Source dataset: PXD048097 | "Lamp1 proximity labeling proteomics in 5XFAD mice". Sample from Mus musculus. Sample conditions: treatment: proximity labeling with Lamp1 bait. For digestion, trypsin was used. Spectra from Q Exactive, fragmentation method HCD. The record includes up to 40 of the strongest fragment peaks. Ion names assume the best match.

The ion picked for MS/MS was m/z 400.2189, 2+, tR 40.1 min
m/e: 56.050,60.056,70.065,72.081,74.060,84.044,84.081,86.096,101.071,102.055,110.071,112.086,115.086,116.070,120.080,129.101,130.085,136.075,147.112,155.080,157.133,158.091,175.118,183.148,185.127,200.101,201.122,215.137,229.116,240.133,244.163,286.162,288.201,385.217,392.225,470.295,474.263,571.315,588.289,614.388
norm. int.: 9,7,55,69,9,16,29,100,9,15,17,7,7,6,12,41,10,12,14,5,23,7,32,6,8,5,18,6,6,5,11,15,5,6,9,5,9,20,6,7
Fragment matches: y1 +R (175.118), y2 +L (288.201), y4 +GE (474.263), y5 +P (571.315), y5 2+ (286.162), b2 +VE (229.116), y1-NH3 (158.091), a2 (201.122), PG internal (155.080), imm P (70.065), imm V (72.081), imm E-H2O (84.044), imm L/I (86.096), imm E (102.055), imm R-NH3 (112.086)
Putative IDs: {"VEPGELR": 0.90}
PTMs: none | Precursor error: -0.4 ppm | Explained intensity: 58% | Bond coverage: 4 of 6 | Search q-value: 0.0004 | From protein: Hyaluronan and proteoglycan link protein 2 (Hapln2, Q9ESM3) | Position in protein: 74-80 | Order not shown by the fragments: V1-E2, G4-E5